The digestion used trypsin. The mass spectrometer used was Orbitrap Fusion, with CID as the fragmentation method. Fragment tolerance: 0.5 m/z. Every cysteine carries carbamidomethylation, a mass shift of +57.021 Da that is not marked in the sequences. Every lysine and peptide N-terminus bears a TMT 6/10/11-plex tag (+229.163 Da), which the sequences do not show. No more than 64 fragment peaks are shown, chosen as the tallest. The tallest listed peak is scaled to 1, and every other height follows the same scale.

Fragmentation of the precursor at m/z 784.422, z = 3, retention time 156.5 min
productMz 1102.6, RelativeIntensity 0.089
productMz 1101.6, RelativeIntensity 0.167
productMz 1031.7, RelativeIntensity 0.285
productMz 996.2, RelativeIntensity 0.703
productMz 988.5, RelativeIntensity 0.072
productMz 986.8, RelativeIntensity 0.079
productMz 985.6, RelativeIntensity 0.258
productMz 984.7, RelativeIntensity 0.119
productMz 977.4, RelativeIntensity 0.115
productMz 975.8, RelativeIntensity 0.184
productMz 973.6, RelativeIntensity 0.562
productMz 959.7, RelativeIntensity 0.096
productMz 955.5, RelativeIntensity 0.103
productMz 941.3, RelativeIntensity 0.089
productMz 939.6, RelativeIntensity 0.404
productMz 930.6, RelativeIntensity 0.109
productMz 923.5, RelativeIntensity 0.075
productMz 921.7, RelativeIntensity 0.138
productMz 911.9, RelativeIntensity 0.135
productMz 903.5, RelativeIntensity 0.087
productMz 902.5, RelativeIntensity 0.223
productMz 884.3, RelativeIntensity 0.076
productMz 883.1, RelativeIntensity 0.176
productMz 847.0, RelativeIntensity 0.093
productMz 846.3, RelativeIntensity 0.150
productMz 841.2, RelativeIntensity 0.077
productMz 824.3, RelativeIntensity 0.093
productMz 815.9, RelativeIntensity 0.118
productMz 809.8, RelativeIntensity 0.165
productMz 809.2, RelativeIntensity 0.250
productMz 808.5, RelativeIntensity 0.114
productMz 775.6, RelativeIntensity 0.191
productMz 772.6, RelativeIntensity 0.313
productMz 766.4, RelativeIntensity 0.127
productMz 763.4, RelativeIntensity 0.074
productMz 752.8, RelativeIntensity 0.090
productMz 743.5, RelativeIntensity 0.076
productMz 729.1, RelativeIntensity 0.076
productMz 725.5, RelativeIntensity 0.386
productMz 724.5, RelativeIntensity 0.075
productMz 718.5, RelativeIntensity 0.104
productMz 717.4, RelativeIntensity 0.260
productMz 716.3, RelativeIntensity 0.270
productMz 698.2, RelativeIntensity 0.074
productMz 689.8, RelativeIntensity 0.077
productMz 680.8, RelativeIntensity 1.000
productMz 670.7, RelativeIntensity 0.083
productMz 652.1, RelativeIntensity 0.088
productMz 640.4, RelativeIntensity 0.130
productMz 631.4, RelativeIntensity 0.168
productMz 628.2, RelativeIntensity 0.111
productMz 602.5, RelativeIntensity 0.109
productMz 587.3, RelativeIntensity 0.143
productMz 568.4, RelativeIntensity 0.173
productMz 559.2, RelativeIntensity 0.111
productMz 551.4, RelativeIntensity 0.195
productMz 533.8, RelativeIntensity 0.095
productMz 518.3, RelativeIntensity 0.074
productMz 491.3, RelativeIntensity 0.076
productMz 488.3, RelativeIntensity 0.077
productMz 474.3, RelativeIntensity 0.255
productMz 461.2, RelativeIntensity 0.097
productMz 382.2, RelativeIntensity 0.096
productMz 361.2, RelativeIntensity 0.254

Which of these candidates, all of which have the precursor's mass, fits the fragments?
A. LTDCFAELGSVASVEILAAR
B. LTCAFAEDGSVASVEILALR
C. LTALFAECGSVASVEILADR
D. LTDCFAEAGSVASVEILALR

C, i.e. LTALFAECGSVASVEILADR. Matched b and y ion counts: 3 for A, 0 for B, 11 for C and 2 for D.

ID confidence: confident
Peaks accounted for:
mz,ion
361.2,y3
474.3,y4
587.3,y5
716.3,y6
902.5,y8
973.6,y9
628.2,b4
775.6,b5
640.4,b10^2+
689.8,b11^2+
725.5,b12^2+
883.1,b15^2+
939.6,b16^2+
996.2,b17^2+
1031.7,b18^2+
955.5,y9-H2O
680.8,b11-H2O^2+
903.5,y8 M+1